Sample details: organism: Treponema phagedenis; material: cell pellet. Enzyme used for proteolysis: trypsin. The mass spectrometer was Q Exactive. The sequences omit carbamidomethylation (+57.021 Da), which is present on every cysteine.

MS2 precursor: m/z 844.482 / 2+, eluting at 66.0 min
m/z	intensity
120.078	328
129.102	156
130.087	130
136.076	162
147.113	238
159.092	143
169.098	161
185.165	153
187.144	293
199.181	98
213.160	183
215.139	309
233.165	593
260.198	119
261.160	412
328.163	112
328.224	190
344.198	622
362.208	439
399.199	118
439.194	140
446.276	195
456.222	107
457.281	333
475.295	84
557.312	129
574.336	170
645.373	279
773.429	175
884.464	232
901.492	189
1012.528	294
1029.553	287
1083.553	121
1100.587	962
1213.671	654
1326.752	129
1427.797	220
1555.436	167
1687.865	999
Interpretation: FITILAQQQAQWLK
Conf.: 99%
Molecular formula: C80H126N20O20; Calculated mass: 1686.9457 Da; Bond coverage: 12 of 13; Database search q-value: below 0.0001; Protein: Lipoprotein (FUT82_07175, A0A0B7GTN9); Measured neutral mass: 1686.949 Da; Residues the ladder does not order: F1-I2
Peak labels: 120.078 (F immonium), 129.102 (y1-18), 130.087 (y1-17), 147.113 (y1), 159.092 (W immonium), 187.144 (internal IT-28), 215.139 (internal IT), 233.165 (a2), 260.198 (y2), 261.160 (b2), 328.163 (internal AQQ), 328.224 (internal ITI), 344.198 (b3-18), 362.208 (b3), 446.276 (y3), 456.222 (internal AQQQ), 457.281 (b4-18), 475.295 (b4), 557.312 (y4-17), 574.336 (y4), 645.373 (y5), 773.429 (y6), 884.464 (y7-17), 901.492 (y7), 1012.528 (y8-17), 1029.553 (y8), 1083.553 (y9-17), 1100.587 (y9), 1213.671 (y10), 1326.752 (y11), 1427.797 (y12)